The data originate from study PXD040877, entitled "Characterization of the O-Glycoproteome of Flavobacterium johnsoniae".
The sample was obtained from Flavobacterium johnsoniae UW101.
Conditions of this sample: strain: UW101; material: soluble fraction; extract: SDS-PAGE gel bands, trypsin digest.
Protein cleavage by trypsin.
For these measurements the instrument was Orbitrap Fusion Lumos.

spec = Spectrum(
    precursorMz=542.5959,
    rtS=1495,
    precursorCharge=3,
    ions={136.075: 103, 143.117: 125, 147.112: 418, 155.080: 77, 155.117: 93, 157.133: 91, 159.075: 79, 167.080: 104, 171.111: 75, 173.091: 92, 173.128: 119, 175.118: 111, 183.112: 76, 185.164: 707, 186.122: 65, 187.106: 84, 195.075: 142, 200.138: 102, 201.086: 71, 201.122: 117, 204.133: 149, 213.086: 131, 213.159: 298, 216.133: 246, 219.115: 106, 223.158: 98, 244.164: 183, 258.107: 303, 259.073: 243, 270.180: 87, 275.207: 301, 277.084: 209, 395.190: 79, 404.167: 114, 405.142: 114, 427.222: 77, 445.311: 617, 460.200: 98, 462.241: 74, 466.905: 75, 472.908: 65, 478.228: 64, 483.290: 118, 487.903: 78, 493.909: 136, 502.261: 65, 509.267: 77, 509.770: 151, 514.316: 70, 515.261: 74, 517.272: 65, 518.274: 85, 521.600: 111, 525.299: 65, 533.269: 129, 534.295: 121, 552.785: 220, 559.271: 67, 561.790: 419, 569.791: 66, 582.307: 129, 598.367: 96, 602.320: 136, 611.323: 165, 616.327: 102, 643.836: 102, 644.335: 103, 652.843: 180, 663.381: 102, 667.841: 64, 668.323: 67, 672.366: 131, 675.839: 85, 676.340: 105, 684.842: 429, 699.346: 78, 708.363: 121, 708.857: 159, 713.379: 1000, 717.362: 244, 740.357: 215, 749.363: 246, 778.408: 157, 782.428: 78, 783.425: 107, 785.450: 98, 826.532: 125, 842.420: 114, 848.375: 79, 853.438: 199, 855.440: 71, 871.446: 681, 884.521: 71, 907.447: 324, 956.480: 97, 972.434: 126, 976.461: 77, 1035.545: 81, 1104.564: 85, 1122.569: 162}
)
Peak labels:
147.112 y1
275.207 y2
445.311 y4
223.158 y4(2+)
663.381 y5
778.408 y6
907.447 y7
1035.545 y8
518.274 y8(2+)
1122.569 y9
561.790 y9(2+)
611.323 y10(2+)
684.842 y11(2+)
749.363 y12(2+)
258.107 b3
405.142 b4
848.375 b8
509.267 y8-H2O(2+)
1104.564 y9-H2O
552.785 y9-H2O(2+)
602.320 y10-H2O(2+)
652.843 y11-CH4SO(2+)
675.839 y11-H2O(2+)
717.362 y12-CH4SO(2+)
740.357 y12-H2O(2+)
460.200 SKED internal
517.272 W(diox)GLK internal
676.340 y11-H2O(2+) M+1
Best hit: GAEM(ox)VSKEDW(diox)GLKK (high, 90%)
Calculated mass: 1624.7767 Da
Backbone bonds with an ion: 11 of 13
Precursor neutral mass: 1624.766 Da
Residues the ladder does not order: G1-A2, G11-L12